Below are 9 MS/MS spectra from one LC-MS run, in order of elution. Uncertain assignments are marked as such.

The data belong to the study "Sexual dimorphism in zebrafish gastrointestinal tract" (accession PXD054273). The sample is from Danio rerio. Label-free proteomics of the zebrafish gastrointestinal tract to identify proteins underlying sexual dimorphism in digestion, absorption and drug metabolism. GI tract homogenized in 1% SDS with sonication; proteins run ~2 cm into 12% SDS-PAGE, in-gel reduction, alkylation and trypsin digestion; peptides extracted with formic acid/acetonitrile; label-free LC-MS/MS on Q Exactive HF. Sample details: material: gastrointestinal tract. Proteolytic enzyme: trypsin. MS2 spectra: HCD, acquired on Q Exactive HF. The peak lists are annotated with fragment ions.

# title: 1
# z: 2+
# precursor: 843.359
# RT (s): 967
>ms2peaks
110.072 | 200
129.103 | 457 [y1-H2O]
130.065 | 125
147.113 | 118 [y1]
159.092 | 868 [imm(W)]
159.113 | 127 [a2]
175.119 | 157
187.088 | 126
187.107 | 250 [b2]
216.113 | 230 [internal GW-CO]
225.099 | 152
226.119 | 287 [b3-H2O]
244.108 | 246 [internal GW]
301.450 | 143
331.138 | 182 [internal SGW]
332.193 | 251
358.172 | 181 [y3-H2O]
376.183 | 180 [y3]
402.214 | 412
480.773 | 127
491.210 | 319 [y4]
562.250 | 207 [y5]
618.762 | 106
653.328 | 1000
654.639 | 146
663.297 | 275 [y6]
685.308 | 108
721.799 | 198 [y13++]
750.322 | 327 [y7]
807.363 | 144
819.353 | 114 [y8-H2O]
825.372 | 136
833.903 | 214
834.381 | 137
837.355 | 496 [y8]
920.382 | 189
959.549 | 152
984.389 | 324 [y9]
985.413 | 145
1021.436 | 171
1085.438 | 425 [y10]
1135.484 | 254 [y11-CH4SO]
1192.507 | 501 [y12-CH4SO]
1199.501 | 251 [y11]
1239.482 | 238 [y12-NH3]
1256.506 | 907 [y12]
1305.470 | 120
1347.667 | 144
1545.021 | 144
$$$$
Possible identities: {"VSGWGNTM[+15.9949]SSTADS[+27.9949]NK": 0.90}

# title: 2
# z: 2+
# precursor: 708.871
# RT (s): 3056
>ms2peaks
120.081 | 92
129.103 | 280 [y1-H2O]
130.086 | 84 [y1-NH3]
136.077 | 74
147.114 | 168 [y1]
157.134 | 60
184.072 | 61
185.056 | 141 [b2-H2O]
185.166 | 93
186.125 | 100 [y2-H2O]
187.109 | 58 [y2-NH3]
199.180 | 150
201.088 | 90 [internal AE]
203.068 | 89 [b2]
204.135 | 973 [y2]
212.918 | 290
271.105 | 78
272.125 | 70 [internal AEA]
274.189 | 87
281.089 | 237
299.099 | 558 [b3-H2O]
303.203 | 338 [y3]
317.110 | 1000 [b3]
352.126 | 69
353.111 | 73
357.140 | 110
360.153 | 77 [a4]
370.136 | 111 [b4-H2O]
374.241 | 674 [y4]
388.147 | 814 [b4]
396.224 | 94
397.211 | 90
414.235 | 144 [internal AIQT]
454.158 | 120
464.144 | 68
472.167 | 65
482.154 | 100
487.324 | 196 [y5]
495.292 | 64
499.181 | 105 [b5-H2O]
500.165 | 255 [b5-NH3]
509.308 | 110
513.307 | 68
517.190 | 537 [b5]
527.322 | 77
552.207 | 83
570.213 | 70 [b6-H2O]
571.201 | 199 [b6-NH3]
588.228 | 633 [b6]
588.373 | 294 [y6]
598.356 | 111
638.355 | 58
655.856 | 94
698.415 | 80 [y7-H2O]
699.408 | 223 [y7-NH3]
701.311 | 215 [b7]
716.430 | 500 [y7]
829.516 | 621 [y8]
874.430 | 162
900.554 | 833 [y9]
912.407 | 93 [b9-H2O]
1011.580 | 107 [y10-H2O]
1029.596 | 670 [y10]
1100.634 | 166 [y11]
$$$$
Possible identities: {"[+27.9949]-SSNAEAIQTIAVGK": 0.65, "S[+27.9949]SNAEAIQTIAVGK": 0.10, "SS[+27.9949]NAEAIQTIAVGK": 0.10}

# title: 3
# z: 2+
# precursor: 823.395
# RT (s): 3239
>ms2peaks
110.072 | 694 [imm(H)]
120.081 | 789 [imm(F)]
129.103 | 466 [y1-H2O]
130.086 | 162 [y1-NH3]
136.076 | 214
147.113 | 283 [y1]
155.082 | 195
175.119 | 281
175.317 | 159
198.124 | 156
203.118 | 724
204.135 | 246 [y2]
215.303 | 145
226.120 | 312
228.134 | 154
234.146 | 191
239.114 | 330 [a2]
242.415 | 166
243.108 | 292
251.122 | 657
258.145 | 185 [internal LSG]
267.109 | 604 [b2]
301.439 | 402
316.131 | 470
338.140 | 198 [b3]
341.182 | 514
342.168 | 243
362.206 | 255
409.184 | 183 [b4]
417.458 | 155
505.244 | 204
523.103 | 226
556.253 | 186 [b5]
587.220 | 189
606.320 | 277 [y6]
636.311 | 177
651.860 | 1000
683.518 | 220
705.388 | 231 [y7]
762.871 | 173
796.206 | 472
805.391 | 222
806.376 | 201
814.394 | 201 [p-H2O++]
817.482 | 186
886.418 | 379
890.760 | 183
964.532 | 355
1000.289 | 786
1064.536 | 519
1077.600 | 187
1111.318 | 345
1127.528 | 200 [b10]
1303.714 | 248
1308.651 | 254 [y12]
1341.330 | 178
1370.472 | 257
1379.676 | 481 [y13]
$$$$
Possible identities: {"HEAAFD[+57.0215]NVVSDLSGK": 0.70}

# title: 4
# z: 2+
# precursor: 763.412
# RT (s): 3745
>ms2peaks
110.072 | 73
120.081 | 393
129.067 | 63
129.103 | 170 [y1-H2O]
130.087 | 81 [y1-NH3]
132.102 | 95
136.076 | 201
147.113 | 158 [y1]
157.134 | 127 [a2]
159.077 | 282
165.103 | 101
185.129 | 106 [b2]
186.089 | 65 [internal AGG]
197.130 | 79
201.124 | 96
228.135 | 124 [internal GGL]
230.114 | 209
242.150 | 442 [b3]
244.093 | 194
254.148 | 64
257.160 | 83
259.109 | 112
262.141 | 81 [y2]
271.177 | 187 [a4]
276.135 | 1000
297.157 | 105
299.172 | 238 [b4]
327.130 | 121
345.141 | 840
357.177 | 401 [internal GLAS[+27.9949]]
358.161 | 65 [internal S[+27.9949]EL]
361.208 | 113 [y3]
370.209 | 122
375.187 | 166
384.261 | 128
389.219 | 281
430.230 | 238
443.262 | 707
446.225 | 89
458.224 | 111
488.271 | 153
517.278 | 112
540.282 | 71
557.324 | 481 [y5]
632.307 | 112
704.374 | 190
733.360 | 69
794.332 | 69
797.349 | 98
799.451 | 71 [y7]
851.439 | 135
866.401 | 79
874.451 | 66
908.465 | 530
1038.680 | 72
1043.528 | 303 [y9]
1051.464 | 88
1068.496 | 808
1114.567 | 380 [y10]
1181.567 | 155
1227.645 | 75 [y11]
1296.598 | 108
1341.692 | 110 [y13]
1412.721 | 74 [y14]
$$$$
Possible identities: {"IAGGLAS[+27.9949]ELEPVVDK": 0.85}

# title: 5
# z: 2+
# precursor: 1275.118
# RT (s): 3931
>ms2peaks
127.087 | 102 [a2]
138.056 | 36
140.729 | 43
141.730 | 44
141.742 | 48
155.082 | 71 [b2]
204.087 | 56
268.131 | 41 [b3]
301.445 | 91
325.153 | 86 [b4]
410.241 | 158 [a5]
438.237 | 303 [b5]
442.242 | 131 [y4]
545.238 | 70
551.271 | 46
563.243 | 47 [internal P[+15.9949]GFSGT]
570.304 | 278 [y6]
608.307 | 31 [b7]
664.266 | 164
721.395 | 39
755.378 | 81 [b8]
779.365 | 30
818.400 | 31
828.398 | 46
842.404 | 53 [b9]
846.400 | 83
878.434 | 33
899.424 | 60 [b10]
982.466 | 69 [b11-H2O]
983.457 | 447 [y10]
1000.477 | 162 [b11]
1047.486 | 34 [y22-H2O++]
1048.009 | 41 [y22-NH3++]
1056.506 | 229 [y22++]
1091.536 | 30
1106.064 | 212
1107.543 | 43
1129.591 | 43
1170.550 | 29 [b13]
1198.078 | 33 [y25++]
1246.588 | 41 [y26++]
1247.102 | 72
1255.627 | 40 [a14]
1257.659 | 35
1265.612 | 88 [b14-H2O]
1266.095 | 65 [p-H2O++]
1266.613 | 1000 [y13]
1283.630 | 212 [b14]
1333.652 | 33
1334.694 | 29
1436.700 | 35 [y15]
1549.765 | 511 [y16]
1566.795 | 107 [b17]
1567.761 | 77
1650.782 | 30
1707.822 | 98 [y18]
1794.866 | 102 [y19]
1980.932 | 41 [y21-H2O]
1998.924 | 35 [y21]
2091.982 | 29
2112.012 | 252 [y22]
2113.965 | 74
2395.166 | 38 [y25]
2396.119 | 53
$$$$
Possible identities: {"GPP[+15.9949]GLP[+15.9949]GFSGTP[+15.9949]GIP[+15.9949]GLP[+15.9949]GQDGAP[+15.9949]GPR": 0.70}

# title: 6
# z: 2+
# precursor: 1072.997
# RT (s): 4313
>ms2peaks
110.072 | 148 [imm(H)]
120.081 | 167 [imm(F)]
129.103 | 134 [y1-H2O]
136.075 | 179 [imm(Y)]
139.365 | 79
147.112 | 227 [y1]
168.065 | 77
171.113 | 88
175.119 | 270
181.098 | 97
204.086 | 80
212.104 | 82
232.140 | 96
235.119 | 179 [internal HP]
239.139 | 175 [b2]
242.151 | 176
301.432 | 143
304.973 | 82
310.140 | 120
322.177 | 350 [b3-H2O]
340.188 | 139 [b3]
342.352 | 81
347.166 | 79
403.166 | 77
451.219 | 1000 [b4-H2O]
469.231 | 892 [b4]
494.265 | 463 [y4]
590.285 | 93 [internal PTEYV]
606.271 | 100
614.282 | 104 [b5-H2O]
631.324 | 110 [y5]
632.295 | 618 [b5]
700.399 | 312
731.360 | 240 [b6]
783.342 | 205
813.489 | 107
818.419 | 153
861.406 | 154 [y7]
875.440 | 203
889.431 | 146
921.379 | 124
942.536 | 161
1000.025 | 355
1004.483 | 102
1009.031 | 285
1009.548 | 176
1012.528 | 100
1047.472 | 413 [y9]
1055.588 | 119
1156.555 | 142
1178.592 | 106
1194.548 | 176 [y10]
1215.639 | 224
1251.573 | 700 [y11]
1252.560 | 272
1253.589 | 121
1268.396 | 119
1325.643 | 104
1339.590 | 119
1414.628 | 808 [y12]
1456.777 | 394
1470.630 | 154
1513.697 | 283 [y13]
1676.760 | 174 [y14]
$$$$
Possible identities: {"[+27.9949]-LPTEYVYGFGETEHPSYK": 0.90}

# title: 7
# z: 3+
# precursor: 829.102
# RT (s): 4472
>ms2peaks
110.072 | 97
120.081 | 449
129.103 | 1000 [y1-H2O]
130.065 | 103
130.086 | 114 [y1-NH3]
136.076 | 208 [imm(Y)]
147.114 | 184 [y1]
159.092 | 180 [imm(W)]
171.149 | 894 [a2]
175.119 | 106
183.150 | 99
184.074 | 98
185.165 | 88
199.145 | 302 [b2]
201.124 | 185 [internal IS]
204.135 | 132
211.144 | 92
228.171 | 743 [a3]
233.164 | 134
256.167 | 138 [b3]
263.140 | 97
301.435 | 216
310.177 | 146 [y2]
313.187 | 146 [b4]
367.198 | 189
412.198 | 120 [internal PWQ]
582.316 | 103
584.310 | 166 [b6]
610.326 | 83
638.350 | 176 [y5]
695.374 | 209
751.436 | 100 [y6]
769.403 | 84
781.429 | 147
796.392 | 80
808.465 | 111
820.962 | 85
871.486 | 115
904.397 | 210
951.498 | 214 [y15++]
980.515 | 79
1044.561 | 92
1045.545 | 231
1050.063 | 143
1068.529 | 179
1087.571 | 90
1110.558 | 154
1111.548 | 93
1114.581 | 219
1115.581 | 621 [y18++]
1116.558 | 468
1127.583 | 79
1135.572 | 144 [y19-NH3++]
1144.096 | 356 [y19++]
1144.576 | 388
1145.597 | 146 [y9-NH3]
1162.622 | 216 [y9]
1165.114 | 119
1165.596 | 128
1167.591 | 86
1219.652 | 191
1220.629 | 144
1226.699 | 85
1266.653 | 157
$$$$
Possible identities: {"VVGGVD[+57.0215]VRPNSWPWQISLQYK": 0.25}

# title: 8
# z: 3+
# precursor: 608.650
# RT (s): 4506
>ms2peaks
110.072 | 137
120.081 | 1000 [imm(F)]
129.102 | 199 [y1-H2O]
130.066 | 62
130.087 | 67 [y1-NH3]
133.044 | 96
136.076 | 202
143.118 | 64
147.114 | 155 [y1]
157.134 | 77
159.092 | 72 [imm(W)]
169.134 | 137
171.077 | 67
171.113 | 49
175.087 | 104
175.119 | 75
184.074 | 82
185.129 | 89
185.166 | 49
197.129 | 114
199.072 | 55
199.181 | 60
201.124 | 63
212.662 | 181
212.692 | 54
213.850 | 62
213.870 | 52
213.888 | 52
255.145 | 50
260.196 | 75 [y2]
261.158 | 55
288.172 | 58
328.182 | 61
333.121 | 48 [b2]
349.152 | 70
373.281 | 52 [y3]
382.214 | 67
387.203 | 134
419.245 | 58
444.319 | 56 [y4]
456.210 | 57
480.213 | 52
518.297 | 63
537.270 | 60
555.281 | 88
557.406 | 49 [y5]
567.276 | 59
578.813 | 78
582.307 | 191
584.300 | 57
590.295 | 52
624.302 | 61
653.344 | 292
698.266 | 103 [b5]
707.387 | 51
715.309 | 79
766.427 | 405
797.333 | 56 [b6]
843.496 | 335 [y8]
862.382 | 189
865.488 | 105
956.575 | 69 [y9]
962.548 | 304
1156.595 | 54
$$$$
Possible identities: {"W[+31.9898]NSMFVALGNDIALIK": 0.80, "WNSM[+31.9898]FVALGNDIALIK": 0.05}

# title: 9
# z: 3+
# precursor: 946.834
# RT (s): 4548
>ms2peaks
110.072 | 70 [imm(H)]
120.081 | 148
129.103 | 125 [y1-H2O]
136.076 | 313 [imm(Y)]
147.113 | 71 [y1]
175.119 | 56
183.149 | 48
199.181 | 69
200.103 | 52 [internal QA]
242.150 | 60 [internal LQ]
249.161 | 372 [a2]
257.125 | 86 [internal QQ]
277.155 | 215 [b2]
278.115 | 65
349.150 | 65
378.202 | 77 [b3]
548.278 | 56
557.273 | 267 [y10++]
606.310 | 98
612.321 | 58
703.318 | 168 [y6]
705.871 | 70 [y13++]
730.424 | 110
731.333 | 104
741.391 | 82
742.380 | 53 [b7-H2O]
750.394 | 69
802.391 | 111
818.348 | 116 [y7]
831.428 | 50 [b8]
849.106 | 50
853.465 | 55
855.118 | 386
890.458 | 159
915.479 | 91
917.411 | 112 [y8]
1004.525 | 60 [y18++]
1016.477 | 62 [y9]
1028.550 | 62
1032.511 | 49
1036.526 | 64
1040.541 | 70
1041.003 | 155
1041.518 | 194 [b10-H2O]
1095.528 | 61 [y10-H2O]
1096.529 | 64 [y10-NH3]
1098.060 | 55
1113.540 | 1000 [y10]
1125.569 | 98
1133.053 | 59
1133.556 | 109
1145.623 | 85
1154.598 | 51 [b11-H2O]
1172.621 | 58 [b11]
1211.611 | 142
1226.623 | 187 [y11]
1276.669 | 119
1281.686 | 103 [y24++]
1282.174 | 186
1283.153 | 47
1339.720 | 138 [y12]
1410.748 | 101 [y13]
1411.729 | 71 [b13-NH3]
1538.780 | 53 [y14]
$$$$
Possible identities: {"LYTN[+0.9840]GPLADILQQALLPVVDHATC[+57.0215]SK": 0.45, "LYTNGPLADILQQALLPVVDHATC[+57.0215]SK isolated at M+1": 0.10}